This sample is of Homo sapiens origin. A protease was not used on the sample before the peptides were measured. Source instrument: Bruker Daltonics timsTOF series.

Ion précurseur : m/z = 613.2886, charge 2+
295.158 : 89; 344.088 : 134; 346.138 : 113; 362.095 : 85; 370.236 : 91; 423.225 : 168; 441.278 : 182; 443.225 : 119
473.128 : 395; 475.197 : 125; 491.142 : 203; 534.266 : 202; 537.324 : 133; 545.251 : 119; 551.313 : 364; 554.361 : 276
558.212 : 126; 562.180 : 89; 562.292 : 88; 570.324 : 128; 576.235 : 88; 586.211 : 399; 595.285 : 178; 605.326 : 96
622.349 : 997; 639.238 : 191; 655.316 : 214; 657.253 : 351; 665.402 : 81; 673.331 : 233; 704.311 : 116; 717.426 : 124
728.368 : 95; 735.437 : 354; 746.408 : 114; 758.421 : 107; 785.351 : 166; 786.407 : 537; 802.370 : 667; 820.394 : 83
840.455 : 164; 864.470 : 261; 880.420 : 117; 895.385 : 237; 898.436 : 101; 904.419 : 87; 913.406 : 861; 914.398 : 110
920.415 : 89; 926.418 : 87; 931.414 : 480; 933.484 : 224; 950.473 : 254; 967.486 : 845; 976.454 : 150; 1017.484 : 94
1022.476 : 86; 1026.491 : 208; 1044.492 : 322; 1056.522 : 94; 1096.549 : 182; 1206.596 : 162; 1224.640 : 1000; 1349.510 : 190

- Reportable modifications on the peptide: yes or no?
  No reportable modification.

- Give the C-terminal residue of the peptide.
  The residue is tyrosine (Y).

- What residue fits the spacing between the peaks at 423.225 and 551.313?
  The gap equals 128.088 and corresponds to lysine (K), which has a residue mass of 128.095.

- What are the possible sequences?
  * EECELAKQLY (confidence 99%)

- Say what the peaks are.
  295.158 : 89 [y2]; 344.088 : 134 [b3-H2O]; 346.138 : 113 [internal-CEL]; 362.095 : 85 [b3]; 370.236 : 91 [internal-KQL]; 423.225 : 168 [y3]; 441.278 : 182 [internal-LAKQ]; 443.225 : 119 [none]
473.128 : 395 [b4-H2O]; 475.197 : 125 [none]; 491.142 : 203 [b4]; 534.266 : 202 [none]; 537.324 : 133 [none]; 545.251 : 119 [none]; 551.313 : 364 [y4]; 554.361 : 276 [none]
558.212 : 126 [none]; 562.180 : 89 [none]; 562.292 : 88 [none]; 570.324 : 128 [none]; 576.235 : 88 [none]; 586.211 : 399 [b5-H2O]; 595.285 : 178 [none]; 605.326 : 96 [y5-NH3]
622.349 : 997 [y5]; 639.238 : 191 [none]; 655.316 : 214 [none]; 657.253 : 351 [b6-H2O]; 665.402 : 81 [none]; 673.331 : 233 [none]; 704.311 : 116 [none]; 717.426 : 124 [none]
728.368 : 95 [none]; 735.437 : 354 [y6]; 746.408 : 114 [none]; 758.421 : 107 [none]; 785.351 : 166 [b7-H2O]; 786.407 : 537 [none]; 802.370 : 667 [none]; 820.394 : 83 [none]
840.455 : 164 [none]; 864.470 : 261 [y7]; 880.420 : 117 [none]; 895.385 : 237 [none]; 898.436 : 101 [none]; 904.419 : 87 [none]; 913.406 : 861 [b8-H2O]; 914.398 : 110 [b8-NH3]
920.415 : 89 [none]; 926.418 : 87 [none]; 931.414 : 480 [b8]; 933.484 : 224 [none]; 950.473 : 254 [y8-NH3]; 967.486 : 845 [y8]; 976.454 : 150 [none]; 1017.484 : 94 [none]
1022.476 : 86 [none]; 1026.491 : 208 [b9-H2O]; 1044.492 : 322 [b9]; 1056.522 : 94 [none]; 1096.549 : 182 [y9]; 1206.596 : 162 [none]; 1224.640 : 1000 [none]; 1349.510 : 190 [none]

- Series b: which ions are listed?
  b3, b4, b8 and b9.